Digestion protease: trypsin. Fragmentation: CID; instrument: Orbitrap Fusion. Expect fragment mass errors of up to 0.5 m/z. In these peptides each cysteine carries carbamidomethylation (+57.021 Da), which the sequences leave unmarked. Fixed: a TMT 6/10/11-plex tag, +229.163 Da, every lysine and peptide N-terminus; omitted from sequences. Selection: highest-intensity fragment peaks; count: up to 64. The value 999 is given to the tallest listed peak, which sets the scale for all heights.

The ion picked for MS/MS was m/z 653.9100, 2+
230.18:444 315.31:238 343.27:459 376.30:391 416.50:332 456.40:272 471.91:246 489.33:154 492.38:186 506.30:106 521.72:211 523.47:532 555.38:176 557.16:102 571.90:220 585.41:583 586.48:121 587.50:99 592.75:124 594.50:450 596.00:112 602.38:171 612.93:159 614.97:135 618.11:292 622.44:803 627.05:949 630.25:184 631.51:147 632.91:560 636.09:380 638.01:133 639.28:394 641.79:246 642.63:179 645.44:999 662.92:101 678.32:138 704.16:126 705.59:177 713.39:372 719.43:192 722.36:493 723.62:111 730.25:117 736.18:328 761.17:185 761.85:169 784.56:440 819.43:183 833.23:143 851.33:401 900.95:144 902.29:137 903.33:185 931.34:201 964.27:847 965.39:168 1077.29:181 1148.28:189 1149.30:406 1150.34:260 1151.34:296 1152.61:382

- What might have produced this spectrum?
  ILEQAFK [99%]

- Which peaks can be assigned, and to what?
  b3 = 585.41 | y2 = 523.47 | y4 = 722.36 | b1 = 343.27 | y3 = 594.50 | b5 = 784.56 | y5 = 851.33 | y1 = 376.30 | b4 = 713.39 | b2 = 456.40 | a1 = 315.31 | b3 isotope = 586.48 | y2-NH3 = 506.30